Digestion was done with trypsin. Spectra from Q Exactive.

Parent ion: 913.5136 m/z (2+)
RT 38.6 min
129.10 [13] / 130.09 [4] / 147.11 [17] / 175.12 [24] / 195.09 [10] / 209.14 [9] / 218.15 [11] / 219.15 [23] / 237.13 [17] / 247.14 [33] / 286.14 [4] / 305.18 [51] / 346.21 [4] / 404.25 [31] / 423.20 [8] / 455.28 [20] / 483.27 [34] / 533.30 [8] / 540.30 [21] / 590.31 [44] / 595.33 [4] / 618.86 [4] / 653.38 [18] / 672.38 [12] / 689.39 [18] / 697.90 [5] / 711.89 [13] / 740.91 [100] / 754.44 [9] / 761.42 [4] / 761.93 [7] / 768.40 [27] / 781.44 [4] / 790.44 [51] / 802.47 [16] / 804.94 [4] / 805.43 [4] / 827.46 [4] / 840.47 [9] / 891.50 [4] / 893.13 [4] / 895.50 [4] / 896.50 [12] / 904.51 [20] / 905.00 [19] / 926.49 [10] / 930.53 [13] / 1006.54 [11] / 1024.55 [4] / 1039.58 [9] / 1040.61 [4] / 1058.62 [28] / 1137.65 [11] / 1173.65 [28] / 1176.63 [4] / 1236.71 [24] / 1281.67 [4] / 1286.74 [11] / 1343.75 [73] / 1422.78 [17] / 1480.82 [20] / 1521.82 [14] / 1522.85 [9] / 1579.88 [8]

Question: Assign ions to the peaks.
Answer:
y1 +K: 147.11
y2 +A: 218.15
y3 +S: 305.18
y4 +V: 404.25
y5 +E: 533.30
y6 +G: 590.31
y7 +V: 689.39
y8 +L: 802.47
y9 +Q: 930.53
y10 +K: 1058.62
y11 +D: 1173.65
y12 +I: 1286.74
y13 +G: 1343.75
y13^2: 672.38
y14 +H: 1480.82
y14^2: 740.91
y15 +V: 1579.88
y15^2: 790.44
b2 +FV: 247.14
b3 +V: 346.21
b4 +H: 483.27
b5 +G: 540.30
b6 +I: 653.38
b7 +D: 768.40
b8 +K: 896.50
b9 +Q: 1024.55
b10 +L: 1137.65
b11 +V: 1236.71
b11^2: 618.86
b13 +GE: 1422.78
b13^2: 711.89
b14 +V: 1521.82
b14^2: 761.42
b15^2 +S: 804.94
b16^2 +A: 840.47
y1-H2O: 129.10
y1-NH3: 130.09
y10-H2O: 1040.61
y15-H2O^2: 781.44
b9-H2O: 1006.54
a2: 219.15
a4: 455.28
prec-H2O^2: 904.51
prec-NH3^2: 905.00
internal-HG: 195.09
internal-VH-CO: 209.14
internal-VH: 237.13
internal-GID: 286.14
internal-HGID: 423.20

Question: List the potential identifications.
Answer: FVVHGIDKQLVGEVSAK
Posterior probability: 99%
Close rivals: -

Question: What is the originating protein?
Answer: Large ribosomal subunit protein uL6 (rplF, Q0RRQ6), residues 131 to 147.